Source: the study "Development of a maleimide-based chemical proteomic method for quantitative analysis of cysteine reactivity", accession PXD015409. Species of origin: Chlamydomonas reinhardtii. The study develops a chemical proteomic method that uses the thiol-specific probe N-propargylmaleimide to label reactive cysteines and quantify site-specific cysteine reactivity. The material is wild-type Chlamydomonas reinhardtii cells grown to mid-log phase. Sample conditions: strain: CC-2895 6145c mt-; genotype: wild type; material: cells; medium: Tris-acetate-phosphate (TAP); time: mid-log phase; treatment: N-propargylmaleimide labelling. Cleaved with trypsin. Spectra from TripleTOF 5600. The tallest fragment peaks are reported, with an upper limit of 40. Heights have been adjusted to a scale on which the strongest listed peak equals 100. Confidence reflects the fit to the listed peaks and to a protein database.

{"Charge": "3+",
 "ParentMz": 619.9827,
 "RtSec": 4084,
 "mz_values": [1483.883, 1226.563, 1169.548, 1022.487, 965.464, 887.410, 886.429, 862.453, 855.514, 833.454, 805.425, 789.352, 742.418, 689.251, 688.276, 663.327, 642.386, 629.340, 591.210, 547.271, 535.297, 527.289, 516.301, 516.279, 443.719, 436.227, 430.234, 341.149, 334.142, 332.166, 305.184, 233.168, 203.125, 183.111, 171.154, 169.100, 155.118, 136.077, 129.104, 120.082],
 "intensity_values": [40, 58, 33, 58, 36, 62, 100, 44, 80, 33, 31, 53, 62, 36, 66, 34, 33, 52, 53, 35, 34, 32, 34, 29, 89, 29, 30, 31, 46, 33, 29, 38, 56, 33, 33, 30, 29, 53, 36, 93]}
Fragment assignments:
- 305.184: y3
- 436.227: y4
- 535.297: y5
- 805.425: y8
- 862.453: y9
- 332.166: b3
- 663.327: b6
- 129.104: y1-H2O
- 136.077: imm(Y)
Ranked matches:
- LAM[Oxidation]LAM[Oxidation]LGYGAQAVMTGK: very likely
Modified residues: oxidation on M3 and oxidation on M6
Calculated monoisotopic mass: 1856.9198 Da
Mass error: +3.5 ppm
Share of listed intensity explained: 18%
Backbone bonds with an ion: 7 of 17
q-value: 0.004
Neutral mass: 1856.926 Da
Order not shown by the fragments: L1-M3, L4-M6, L7-Y9, A11-A13, T16-K18